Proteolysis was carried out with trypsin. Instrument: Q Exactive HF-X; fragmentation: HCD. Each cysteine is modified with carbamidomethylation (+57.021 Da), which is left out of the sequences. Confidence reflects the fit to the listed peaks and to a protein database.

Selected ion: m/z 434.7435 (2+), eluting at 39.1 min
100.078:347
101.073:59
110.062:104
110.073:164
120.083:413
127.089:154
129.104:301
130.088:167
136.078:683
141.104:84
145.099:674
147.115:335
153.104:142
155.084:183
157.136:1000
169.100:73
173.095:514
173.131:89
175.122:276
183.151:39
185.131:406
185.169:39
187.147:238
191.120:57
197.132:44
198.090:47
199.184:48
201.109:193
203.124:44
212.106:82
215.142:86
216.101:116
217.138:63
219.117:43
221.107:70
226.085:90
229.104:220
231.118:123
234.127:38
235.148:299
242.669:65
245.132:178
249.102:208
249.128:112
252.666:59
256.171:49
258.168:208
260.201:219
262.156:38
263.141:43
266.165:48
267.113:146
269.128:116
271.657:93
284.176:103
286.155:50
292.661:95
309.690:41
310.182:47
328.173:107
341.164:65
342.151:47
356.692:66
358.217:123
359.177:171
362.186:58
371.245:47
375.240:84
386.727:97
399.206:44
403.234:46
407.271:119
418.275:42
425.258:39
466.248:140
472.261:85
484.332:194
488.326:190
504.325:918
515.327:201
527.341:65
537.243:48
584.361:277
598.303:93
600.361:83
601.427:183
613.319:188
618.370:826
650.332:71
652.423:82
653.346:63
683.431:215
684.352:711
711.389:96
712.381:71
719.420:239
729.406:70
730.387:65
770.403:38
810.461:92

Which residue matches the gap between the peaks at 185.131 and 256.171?
A gap of 71.040 fits alanine (A), residue mass 71.037.

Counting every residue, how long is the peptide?
7 residues.

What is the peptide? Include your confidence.
AIAFYQR
ID confidence: 95%

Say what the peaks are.
- 175.122: y1
- 466.248: y3
- 613.319: y4
- 684.352: y5
- 185.131: b2
- 256.171: b3
- 286.155: y2-NH3
- 157.136: a2
- 101.073: Imm-Q
- 120.083: Imm-F
- 136.078: Imm-Y

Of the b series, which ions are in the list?
b2 and b3.

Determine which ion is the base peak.
The identity of the m/z 157.136 peak is a2: the first 2 residues (AI), charge 1+, minus CO.